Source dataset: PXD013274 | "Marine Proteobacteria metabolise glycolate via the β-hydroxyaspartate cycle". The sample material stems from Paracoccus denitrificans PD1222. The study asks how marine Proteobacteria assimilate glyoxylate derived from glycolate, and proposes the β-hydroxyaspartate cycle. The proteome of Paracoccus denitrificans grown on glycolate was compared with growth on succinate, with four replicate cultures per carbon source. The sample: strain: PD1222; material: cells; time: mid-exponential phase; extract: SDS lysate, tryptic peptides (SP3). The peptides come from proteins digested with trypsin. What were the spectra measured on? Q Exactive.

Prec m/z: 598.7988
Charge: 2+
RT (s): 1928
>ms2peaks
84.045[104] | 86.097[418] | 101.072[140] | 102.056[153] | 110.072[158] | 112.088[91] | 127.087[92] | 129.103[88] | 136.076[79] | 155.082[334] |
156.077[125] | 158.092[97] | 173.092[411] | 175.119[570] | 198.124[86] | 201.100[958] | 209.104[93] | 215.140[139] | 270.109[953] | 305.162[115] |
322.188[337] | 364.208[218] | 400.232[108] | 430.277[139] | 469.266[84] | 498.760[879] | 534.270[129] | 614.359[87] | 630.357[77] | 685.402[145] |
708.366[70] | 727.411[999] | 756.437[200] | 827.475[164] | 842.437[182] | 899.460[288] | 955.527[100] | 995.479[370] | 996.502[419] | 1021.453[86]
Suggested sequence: AEPGDPAELAAR (confidence 0.99)
Formula: C50H81N15O19 | Calculated monoisotopic mass: 1195.5833 Da | Precursor error: -0.2 ppm | Matched intensity: 58% | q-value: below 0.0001 | Source protein: UDP-N-acetylenolpyruvoylglucosamine reductase (murB, A1BAL1) | Protein positions: 185-196 | Protein's organism: Paracoccus denitrificans | Residues whose order the peaks leave open: A1-E2, A7-E8, L9-A11
Fragment ions:
84.045,E-H2O immonium
86.097,L/I immonium
102.056,E immonium
112.088,R-NH3 immonium
127.087,internal PG-CO
155.082,internal PG
158.092,y1-NH3
173.092,a2
175.119,y1
270.109,internal PGD
364.208,y7(2+)
430.277,y4
498.760,y10(2+)
630.357,y6
727.411,y7
842.437,y8
899.460,y9